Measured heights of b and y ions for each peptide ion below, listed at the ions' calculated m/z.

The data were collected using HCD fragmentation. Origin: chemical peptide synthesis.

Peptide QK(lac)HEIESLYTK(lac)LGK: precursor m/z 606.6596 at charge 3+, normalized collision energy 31
#1 147.113/51 = y1
#2 204.134/42 = y2
#3 309.695/5 = y5^2+
#4 317.218/39 = y3
#5 329.182/8 = b2
#6 354.687/13 = b5^2+
#7 391.226/7 = y6^2+
#8 419.209/12 = b6^2+
#9 462.725/32 = b7^2+
#10 466.241/45 = b3
#11 517.334/32 = y4
#12 595.283/55 = b4
#13 618.382/100 = y5
#14 708.367/17 = b5
#15 751.380/2 = b11^2+
#16 781.445/96 = y6
#17 836.433/5 = b13^2+
#18 837.410/14 = b6
#19 894.529/18 = y7
#20 924.442/24 = b7
#21 981.562/25 = y8
#22 1037.526/12 = b8
#23 1110.604/9 = y9
#24 1200.589/1 = b9
#25 1352.731/3 = y11

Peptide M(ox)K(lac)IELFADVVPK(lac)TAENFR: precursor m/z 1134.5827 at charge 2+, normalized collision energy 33
#1 175.119/78 = y1
#2 348.159/94 = b2
#3 461.243/38 = b3
#4 590.285/25 = b4
#5 921.475/25 = b7
#6 1034.526/100 = y8
#7 1133.595/44 = y9
#8 1232.663/25 = y10
#9 1347.690/29 = y11
#10 1418.727/34 = y12

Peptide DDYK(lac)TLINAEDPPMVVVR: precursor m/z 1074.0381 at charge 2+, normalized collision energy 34
#1 175.119/7 = y1
#2 231.061/1 = b2
#3 274.187/3 = y2
#4 373.256/5 = y3
#5 394.124/2 = b3
#6 472.324/2 = y4
#7 594.241/4 = b4
#8 695.288/4 = b5
#9 700.417/1 = y6
#10 797.470/100 = y7
#11 808.372/2 = b6
#12 912.497/4 = y8
#13 921.456/1 = b7
#14 1041.540/4 = y9
#15 1106.536/1 = b9
#16 1112.577/4 = y10
#17 1226.620/13 = y11
#18 1339.704/9 = y12
#19 1452.788/4 = y13
#20 1553.836/4 = y14

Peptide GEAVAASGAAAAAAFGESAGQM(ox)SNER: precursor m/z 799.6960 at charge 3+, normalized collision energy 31
#1 175.119/100 = y1
#2 187.071/36 = b2
#3 253.122/5 = y4^2+
#4 258.108/48 = b3
#5 304.162/7 = y2
#6 326.640/3 = y5^2+
#7 357.177/16 = b4
#8 418.204/5 = y3
#9 419.180/13 = y7^2+
#10 428.214/19 = b5
#11 454.698/4 = y8^2+
#12 498.214/6 = y9^2+
#13 499.251/12 = b6
#14 505.237/4 = y4
#15 586.283/7 = b7
#16 652.272/11 = y5
#17 700.299/1 = y13^2+
#18 714.342/19 = b9
#19 780.331/10 = y6
#20 837.352/18 = y7
#21 856.416/9 = b11
#22 908.389/11 = y8
#23 927.453/5 = b12
#24 985.437/1 = y21^2+
#25 995.421/23 = y9
#26 998.490/1 = b13
#27 1069.527/19 = b14
#28 1124.464/4 = y10
#29 1170.530/5 = y25^2+
#30 1181.485/33 = y11
#31 1328.554/9 = y12
#32 1399.591/4 = y13
#33 1470.628/1 = y14
#34 1541.665/2 = y15
#35 1683.739/1 = y17

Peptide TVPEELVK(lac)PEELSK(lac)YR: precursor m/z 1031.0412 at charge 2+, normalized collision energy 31
#1 175.119/9 = y1
#2 201.123/6 = b2
#3 298.176/2 = b3
#4 338.182/6 = y2
#5 427.219/1 = b4
#6 538.298/2 = y3
#7 556.261/3 = b5
#8 625.330/4 = y4
#9 647.338/6 = y9^2+
#10 669.345/7 = b6
#11 738.414/4 = y5
#12 753.414/1 = y11^2+
#13 768.414/27 = b7
#14 817.935/2 = y12^2+
#15 867.457/1 = y6
#16 930.983/17 = y14^2+
#17 968.530/5 = b8
#18 996.500/2 = y7
#19 1093.552/100 = y8
#20 1194.625/1 = b10
#21 1293.668/42 = y9
#22 1392.737/10 = y10
#23 1505.821/6 = y11
#24 1634.864/2 = y12
#25 1763.906/1 = y13
#26 1860.959/2 = y14

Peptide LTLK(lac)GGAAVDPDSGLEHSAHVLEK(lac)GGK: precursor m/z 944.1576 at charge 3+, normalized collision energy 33
#1 147.113/16 = y1
#2 204.134/3 = y2
#3 215.139/20 = b2
#4 261.156/13 = y3
#5 461.272/23 = y4
#6 528.339/5 = b4
#7 590.314/11 = y5
#8 703.398/18 = y6
#9 802.467/10 = y7
#10 810.921/20 = y15^2+
#11 916.961/100 = y17^2+
#12 939.526/8 = y8
#13 974.474/24 = y18^2+
#14 1010.563/6 = y9
#15 1024.008/19 = y19^2+
#16 1059.527/16 = y20^2+
#17 1095.045/7 = y21^2+
#18 1097.595/14 = y10
#19 1123.556/18 = y22^2+
#20 1152.067/38 = y23^2+
#21 1234.654/19 = y11
#22 1252.125/8 = y24^2+
#23 1363.696/7 = y12
#24 1620.834/7 = y15
#25 1832.914/13 = y17

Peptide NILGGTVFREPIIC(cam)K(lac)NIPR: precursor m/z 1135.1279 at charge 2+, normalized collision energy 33
#1 175.119/41 = y1
#2 228.134/51 = b2
#3 272.172/100 = y2
#4 341.218/21 = b3
#5 385.256/12 = y3
#6 499.299/12 = y4
#7 958.547/16 = b9
#8 1087.589/33 = b10
#9 1297.726/22 = b12
#10 1410.810/28 = b13
#11 1467.810/28 = y11

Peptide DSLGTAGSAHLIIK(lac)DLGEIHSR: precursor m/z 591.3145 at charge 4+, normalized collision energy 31
#1 175.119/100 = y1
#2 200.109/13 = y3^2+
#3 203.066/38 = b2
#4 256.651/8 = y4^2+
#5 262.151/28 = y2
#6 316.150/37 = b3
#7 321.172/1 = y5^2+
#8 349.683/27 = y6^2+
#9 399.210/64 = y3
#10 406.225/13 = y7^2+
#11 449.207/1 = b10^2+
#12 463.738/8 = y8^2+
#13 474.219/8 = b5
#14 479.596/1 = b14^3+
#15 489.284/1 = y12^3+
#16 505.749/1 = b11^2+
#17 512.294/28 = y4
#18 534.970/3 = y13^3+
#19 545.257/2 = b6
#20 563.796/1 = y9^2+
#21 606.667/12 = y16^3+
#22 618.833/5 = b13^2+
#23 620.338/12 = y10^2+
#24 630.346/5 = y17^3+
#25 641.337/12 = y5
#26 664.029/2 = y18^3+
#27 676.880/2 = y11^2+
#28 683.036/27 = y19^3+
#29 698.358/77 = y6
#30 720.731/2 = y20^3+
#31 733.422/3 = y12^2+
#32 776.404/2 = b15^2+
#33 801.952/5 = y13^2+
#34 811.442/18 = y7
#35 837.470/2 = y14^2+
#36 909.497/14 = y16^2+
#37 926.469/28 = y8
#38 945.016/11 = y17^2+
#39 1024.050/13 = y19^2+
#40 1094.566/1 = b21^2+
#41 1126.585/10 = y9
#42 1236.658/8 = b13
#43 1239.669/3 = y10
#44 1352.753/3 = y11

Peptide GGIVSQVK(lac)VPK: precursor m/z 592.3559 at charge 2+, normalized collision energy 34
#1 115.050/1 = b2
#2 147.113/27 = y1
#3 228.134/97 = b3
#4 244.166/89 = y2
#5 327.203/14 = b4
#6 343.234/26 = y3
#7 385.742/1 = y6^2+
#8 414.235/14 = b5
#9 429.258/3 = y7^2+
#10 542.293/3 = b6
#11 543.350/24 = y4
#12 641.362/5 = b7
#13 642.419/29 = y5
#14 857.509/100 = y7
#15 956.578/31 = y8